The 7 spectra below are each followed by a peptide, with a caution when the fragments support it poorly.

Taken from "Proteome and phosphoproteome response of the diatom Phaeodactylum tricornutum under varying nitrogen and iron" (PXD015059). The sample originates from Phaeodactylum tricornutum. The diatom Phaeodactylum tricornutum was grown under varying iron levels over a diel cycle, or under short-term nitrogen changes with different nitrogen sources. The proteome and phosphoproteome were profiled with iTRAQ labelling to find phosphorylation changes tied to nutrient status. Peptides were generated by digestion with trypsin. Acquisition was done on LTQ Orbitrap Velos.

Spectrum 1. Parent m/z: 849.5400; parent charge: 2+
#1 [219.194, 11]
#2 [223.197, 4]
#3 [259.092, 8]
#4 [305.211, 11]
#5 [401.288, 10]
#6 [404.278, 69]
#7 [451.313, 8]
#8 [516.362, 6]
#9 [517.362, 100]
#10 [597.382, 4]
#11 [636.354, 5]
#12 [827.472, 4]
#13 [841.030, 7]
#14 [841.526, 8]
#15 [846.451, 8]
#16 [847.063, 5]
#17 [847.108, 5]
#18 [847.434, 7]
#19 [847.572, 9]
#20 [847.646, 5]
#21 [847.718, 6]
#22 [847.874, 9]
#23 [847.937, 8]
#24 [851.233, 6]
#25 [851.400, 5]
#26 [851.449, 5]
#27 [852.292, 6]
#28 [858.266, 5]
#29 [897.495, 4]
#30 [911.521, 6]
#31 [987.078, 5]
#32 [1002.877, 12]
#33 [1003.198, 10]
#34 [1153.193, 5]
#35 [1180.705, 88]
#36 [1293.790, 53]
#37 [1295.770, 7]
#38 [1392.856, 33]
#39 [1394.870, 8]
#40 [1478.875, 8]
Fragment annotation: -
Likeliest peptide: no peptide assigned

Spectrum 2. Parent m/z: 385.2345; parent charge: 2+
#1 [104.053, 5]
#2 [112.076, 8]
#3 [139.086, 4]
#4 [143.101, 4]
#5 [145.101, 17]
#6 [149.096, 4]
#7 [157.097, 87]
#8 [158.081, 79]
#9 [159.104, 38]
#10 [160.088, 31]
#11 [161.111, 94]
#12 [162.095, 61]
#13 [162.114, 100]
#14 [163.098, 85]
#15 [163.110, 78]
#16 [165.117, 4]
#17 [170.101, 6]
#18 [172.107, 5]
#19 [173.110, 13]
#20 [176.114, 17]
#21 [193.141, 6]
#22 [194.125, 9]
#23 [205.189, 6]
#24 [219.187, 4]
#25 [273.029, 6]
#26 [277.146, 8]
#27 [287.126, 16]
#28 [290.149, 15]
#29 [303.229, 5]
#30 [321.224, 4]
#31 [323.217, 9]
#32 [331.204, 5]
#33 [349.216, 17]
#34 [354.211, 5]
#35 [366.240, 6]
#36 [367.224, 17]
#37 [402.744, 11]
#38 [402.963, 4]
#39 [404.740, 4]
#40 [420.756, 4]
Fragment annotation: -
Likeliest peptide: no reliable match

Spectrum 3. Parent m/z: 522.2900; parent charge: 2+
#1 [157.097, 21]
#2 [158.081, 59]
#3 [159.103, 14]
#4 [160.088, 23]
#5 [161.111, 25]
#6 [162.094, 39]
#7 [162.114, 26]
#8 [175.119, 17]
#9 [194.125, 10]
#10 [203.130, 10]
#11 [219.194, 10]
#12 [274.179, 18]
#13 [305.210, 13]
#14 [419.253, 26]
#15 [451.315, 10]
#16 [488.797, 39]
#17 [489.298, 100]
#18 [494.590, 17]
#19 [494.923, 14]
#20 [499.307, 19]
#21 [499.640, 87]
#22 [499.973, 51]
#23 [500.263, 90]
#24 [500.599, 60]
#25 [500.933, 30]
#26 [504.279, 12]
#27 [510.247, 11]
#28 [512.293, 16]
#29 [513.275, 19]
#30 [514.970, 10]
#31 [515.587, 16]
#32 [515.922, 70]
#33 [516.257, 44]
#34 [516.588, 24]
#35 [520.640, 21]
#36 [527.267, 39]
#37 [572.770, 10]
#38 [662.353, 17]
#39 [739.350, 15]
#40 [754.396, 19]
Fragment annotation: -
Likeliest peptide: none found

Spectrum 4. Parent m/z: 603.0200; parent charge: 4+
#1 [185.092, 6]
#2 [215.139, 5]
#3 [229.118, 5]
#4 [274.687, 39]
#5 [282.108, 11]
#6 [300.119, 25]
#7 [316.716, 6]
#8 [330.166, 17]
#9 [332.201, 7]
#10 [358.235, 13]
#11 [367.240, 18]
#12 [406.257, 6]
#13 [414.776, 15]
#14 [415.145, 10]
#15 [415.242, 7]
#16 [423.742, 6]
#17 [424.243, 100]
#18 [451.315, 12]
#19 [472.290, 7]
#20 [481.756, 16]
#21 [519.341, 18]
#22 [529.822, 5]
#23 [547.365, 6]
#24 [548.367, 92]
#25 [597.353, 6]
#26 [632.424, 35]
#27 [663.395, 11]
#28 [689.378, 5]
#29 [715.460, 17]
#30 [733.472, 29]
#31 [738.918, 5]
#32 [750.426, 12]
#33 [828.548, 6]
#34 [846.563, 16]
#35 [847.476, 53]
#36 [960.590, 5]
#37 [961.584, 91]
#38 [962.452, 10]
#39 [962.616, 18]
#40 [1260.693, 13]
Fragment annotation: -
Likeliest peptide: unidentified

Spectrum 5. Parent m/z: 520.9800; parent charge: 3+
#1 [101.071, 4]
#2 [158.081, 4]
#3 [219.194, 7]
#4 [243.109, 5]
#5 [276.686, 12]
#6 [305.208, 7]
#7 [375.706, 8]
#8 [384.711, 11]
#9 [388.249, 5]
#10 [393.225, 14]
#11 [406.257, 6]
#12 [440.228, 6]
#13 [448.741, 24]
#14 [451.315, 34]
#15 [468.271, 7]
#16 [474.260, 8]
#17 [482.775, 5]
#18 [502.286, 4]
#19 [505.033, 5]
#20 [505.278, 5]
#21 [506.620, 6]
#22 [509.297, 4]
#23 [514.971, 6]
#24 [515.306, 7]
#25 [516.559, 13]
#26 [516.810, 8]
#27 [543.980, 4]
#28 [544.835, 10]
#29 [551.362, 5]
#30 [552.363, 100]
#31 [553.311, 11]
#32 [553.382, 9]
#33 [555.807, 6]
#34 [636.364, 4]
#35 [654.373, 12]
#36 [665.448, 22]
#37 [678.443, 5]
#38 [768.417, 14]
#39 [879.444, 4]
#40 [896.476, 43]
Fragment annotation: -
Likeliest peptide: no peptide assigned

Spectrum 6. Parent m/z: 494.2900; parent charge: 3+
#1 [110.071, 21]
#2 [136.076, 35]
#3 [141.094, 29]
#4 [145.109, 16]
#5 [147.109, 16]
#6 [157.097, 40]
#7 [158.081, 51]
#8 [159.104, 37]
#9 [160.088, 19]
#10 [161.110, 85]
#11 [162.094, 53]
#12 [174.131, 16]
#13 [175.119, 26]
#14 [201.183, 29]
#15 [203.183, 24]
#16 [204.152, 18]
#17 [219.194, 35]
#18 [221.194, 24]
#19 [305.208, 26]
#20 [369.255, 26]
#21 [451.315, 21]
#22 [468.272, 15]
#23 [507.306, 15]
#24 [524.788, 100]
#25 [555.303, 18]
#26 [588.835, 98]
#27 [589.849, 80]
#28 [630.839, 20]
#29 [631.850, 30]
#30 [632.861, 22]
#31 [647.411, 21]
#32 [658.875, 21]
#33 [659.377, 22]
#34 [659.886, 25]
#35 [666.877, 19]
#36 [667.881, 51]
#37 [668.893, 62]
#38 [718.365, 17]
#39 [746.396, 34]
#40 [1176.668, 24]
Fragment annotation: 136.076 (immonium Y), 305.208 (tag ion), 451.315 (y1), 468.272 (b1), 507.306 (y6++), 555.303 (b2), 647.411 (y3-NH3), 718.365 (b3)
Likeliest peptide: [+304.2054]-YSYVGRK[+304.2054]
Confidence: 0.50

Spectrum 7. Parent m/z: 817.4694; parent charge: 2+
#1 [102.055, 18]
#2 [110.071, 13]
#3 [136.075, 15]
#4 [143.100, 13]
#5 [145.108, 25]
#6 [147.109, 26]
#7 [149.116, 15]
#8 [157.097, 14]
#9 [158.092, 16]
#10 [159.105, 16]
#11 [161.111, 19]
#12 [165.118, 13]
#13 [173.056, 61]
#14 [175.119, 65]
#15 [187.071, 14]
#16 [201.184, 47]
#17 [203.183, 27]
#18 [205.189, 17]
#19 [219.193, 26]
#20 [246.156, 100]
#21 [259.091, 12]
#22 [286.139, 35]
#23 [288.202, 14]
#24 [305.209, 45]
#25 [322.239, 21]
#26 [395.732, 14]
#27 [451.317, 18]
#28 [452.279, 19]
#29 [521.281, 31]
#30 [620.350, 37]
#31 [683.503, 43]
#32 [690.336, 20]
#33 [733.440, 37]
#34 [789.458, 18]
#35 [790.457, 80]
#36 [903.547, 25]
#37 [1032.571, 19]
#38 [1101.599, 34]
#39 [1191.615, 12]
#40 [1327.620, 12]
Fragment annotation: 102.055 (immonium E), 187.071 (y2-NH3), 305.209 (tag ion), 521.281 (b2), 620.350 (b3), 733.440 (b4), 790.457 (b5), 903.547 (b6), 1032.571 (b7), 1101.599 (b8-H2O)
Likeliest peptide: [+304.2054]-TDVIGIESVVLNA
Confidence: 0.80